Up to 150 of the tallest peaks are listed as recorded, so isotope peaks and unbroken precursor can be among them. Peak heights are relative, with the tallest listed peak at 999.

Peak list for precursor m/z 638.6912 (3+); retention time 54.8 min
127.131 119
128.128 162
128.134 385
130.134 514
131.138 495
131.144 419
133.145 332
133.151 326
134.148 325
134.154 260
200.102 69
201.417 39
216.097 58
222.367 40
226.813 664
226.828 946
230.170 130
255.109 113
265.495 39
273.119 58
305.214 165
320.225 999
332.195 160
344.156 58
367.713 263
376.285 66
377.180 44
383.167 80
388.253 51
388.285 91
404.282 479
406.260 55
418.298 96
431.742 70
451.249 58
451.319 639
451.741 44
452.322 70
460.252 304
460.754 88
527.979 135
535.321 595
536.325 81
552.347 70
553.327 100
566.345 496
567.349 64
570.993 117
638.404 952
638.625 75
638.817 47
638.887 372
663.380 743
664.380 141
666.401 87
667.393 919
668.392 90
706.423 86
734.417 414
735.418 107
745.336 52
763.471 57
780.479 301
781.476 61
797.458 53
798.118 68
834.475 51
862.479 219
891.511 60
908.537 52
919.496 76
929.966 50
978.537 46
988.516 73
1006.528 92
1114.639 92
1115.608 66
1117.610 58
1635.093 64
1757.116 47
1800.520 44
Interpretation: [TMTpro]-VMQAQGSQLTN[Deamidated]K[TMTpro]
Certainty: very strong
PTMs: a TMTpro tag on the N-terminus, deamidation on N11 and a TMTpro tag on K12
Elemental formula: C69[13C]14H142N18[15N]4O26S
Calculated monoisotopic mass: 1913.0537 Da
Precursor error: -1.0 ppm
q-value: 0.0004
Measured neutral mass: 1913.052 Da
Fragment matches:
| m/z | ion |
|---|---|
| 127.13 | reporter ion |
| 128.13 | reporter ion |
| 128.13 | reporter ion |
| 130.13 | reporter ion |
| 131.14 | reporter ion |
| 131.14 | reporter ion |
| 133.15 | reporter ion |
| 133.15 | reporter ion |
| 134.15 | reporter ion |
| 134.15 | reporter ion |
| 200.10 | QA internal |
| 216.10 | SQ internal |
| 255.11 | QGS-H2O internal |
| 273.12 | QGS internal |
| 305.21 | tag ion |
| 344.16 | AQGS internal |
| 376.29 | a1 |
| 404.28 | b1 |
| 451.32 | y1 |
| 452.32 | y1 isotope |
| 535.32 | b2 |
| 536.33 | b2 isotope |
| 566.35 | y2 |
| 567.35 | y2 isotope |
| 663.38 | b3 |
| 664.38 | b3 isotope |
| 667.39 | y3 |
| 668.39 | y3 isotope |
| 706.42 | a4 |
| 734.42 | b4 |
| 735.42 | b4 isotope |
| 780.48 | y4 |
| 781.48 | y4 isotope |
| 834.48 | a5 |
| 862.48 | b5 |
| 891.51 | y5-NH3 |
| 908.54 | y5 |
| 919.50 | b6 |
| 978.54 | y6-NH3 |
| 988.52 | b7-H2O |
| 1006.53 | b7 |

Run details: Digestion of the proteins employed trypsin. Tandem mass spectra were obtained on Orbitrap Fusion Lumos.